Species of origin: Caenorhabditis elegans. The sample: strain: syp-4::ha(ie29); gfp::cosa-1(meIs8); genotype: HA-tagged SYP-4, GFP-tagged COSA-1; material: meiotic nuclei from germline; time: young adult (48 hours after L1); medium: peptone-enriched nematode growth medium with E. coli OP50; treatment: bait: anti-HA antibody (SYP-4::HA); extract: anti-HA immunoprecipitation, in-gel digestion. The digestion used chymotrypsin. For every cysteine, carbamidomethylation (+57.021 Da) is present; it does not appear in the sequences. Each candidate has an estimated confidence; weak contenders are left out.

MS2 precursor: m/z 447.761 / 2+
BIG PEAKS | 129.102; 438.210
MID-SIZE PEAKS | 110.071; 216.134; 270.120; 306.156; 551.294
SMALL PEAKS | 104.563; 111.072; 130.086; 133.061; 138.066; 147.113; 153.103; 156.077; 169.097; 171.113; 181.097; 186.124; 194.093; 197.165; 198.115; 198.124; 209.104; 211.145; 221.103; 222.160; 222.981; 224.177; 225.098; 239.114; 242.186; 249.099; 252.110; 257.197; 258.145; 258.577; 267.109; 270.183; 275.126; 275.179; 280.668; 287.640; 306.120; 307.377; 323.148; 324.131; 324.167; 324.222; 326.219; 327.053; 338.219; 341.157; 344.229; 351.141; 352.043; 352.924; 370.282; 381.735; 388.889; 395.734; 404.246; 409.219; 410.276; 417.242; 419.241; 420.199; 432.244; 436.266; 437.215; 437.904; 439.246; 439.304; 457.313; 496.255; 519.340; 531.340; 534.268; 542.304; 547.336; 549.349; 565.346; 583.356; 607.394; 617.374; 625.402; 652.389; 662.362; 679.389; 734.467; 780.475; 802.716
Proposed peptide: SKKIPAHN [99%]
Intensity explained: 56% | Organism: Caenorhabditis elegans | Observed mass: 893.507 Da | Termini: one end was not made by the enzyme | Order taken from the database: none
What each peak is: immonium H at 110.071; y1 at 133.061; internal-PA at 169.097; b2-H2O at 198.124; internal-AH at 209.104; internal-IP at 211.145; b2 at 216.134; internal-KI at 242.186; y2-H2O at 252.110; internal-KK at 257.197; y2 at 270.120; internal-PAH at 306.156; y3-H2O at 323.148; y3-NH3 at 324.131; b3-H2O at 326.219; y3 at 341.157; b3 at 344.229; internal-KKI at 370.282; b7^2+ at 381.735; y7-NH3^2+ at 395.734; y7^2+ at 404.246; internal-KIPA at 410.276; internal-IPAH at 419.241; y4-H2O at 420.199; y4 at 438.210; precursor-NH3^2+ at 439.246; b4-H2O at 439.304; b4 at 457.313; y5-NH3 at 534.268; y5 at 551.294; b6-H2O at 607.394; b6 at 625.402; y6-NH3 at 662.362; y6 at 679.389